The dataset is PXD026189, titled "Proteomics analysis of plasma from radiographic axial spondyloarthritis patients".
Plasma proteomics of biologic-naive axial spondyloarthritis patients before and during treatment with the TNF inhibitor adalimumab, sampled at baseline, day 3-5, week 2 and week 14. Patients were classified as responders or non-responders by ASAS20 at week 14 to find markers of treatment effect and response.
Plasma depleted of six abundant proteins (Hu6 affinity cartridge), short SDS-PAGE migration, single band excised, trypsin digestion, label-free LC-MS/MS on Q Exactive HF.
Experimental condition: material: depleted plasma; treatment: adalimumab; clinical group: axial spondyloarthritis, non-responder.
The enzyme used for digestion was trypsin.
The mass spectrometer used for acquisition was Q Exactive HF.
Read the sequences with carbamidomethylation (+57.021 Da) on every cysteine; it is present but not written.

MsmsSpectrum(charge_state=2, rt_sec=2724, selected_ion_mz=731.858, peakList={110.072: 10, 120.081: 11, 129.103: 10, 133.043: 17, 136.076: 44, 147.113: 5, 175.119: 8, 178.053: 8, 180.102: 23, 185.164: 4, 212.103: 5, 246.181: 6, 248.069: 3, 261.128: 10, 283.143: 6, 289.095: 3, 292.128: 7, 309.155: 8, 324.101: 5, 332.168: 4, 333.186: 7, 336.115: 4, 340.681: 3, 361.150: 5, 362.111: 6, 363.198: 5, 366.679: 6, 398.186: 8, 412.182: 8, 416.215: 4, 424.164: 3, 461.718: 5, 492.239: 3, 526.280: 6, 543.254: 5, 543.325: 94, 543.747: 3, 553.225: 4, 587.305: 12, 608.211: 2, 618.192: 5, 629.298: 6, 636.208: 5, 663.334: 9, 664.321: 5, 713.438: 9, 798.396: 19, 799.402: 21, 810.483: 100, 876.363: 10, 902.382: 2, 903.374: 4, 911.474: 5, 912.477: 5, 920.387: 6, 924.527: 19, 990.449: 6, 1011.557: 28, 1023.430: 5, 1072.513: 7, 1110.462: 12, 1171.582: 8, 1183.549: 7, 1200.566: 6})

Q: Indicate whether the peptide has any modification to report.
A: Nope.

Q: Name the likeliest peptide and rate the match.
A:
- AGYCSNPGIPIGTR (99%)

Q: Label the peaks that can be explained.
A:
| m/z | ion |
|---|---|
| 810.483 | y(8) |
| 543.325 | y(5) |
| 136.076 | immonium Y |
| 1011.557 | y(10) |
| 924.527 | y(9) |
| 133.043 | immonium C(cam) |
| 713.438 | y(7) |
| 175.119 | y(1) |
| 1171.582 | y(11) |
| 292.128 | b(3) |
| 333.186 | y(3) |
| 362.111 | internal CSN |
| 920.387 | b(9) |
| 324.101 | internal YC |
| 636.208 | b(6)-17 |
| 212.103 | internal NP |
| 903.374 | b(9)-17 |
| 248.069 | internal CS |
| 902.382 | b(9)-18 |

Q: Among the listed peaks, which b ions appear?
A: b3 and b9.